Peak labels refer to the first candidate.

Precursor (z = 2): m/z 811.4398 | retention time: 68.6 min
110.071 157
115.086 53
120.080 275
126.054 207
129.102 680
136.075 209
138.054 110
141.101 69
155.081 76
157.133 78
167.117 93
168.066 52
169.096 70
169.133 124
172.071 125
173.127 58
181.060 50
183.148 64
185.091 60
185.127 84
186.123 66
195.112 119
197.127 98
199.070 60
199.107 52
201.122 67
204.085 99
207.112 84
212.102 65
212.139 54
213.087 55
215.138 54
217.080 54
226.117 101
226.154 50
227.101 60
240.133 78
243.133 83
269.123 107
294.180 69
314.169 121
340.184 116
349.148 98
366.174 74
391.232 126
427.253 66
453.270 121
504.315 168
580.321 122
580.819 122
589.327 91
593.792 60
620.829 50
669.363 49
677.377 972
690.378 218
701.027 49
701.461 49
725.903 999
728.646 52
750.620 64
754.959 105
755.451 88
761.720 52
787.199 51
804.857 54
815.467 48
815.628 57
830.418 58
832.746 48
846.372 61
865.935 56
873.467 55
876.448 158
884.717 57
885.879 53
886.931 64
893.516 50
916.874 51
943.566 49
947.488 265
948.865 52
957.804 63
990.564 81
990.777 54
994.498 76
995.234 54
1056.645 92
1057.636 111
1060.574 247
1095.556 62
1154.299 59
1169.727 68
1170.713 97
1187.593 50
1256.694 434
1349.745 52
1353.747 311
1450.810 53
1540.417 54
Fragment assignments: 589.327: y(6), 690.378: y(7), 876.448: y(8), 947.488: y(9), 1060.574: y(10), 580.321: y(11)(2+), 1256.694: y(12), 1353.747: y(13), 677.377: y(13)(2+), 1450.810: y(14), 725.903: y(14)(2+), 172.071: b(2), 269.123: b(3), 366.174: b(4), 243.133: y(2)-NH3, 349.148: b(4)-NH3, 294.180: int. PPV, 391.232: int. PPPV, 504.315: int. PPPVI, 580.819: y(11)(2+) 13C
Proposed sequence: GNPPPVIAWTKGGSQL
Probability correct: 0.99
Chemical formula: C74H116N20O21; Calculated monoisotopic mass: 1620.8624 Da; Error: +1.6 ppm; Matched intensity: 42%; Backbone bonds with an ion: 9 of 15; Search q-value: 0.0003; Source protein: Peroxidasin homolog (PXDN, Q92626); Protein's organism: Homo sapiens; Order not shown by the fragments: G1-N2, K11-L16

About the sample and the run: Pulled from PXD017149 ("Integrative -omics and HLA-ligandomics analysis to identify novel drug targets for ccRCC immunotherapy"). The biological material was derived from Homo sapiens. HLA ligandomics of clear cell renal cell carcinoma tumors, paired non-tumor kidney tissue and benign tissues was used to find tumor-exclusive HLA-presented peptides. These were intersected with ccRCC-enriched pathway genes from transcriptomics to propose immunotherapy targets. Sample conditions: material: tumor tissue; clinical group: clear cell renal cell carcinoma; extract: HLA class II peptides (Tü39 and L243 immunoprecipitation). Undigested sample; no protease applied. The spectra come from LTQ Orbitrap, and fragmentation was by HCD.